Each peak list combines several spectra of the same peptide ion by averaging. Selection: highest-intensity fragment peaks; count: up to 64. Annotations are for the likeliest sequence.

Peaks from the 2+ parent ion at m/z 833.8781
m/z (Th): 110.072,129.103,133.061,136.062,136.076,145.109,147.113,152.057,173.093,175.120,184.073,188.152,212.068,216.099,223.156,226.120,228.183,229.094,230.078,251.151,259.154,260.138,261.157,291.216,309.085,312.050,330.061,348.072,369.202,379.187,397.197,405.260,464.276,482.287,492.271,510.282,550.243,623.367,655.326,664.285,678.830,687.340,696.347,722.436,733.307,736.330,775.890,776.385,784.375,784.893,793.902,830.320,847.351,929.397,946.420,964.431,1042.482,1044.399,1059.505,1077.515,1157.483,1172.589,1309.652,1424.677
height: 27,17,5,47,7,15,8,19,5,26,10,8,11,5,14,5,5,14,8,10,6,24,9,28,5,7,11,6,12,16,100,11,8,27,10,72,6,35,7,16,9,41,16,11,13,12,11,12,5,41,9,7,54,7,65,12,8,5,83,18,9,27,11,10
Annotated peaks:
  397.197 b2
  1059.505 y9-H3PO4
  510.282 b3
  946.420 y8-H3PO4
  847.351 y7-H3PO4
  784.893 precursor-H3PO4 2+
  623.367 b4
  1172.589 y10-H3PO4
  482.287 a3
  110.072 imm. H
  175.120 y1
  260.138 b1
  664.285 y5
  379.187 b2-H2O
  145.109 intact tag
  223.156 int. HI-CO
  229.094 int. NN
  733.307 y6-H3PO4
  369.202 a2
  1309.652 y11-H3PO4
  722.436 b5
  251.151 int. HI
  492.271 b3-H2O
  1157.483 y9
  655.326 y11-H3PO4 2+
  550.243 y4
  1044.399 y8
Plausible peptides:
- [+144.1021]-DHIIVNS[+79.9663]NNC[+57.0215]TR (prob. 0.99)
Modified residues: an iTRAQ 4-plex tag on the N-terminus, phosphorylation on S7 and carbamidomethylation on C10
Molecular formula: C61[13C]3H108N22[15N]O25PS
Theoretical neutral mass: 1665.7416 Da
Matched intensity: 64%

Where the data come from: The sample was obtained from Plasmodium falciparum. Precursors were fragmented using HCD.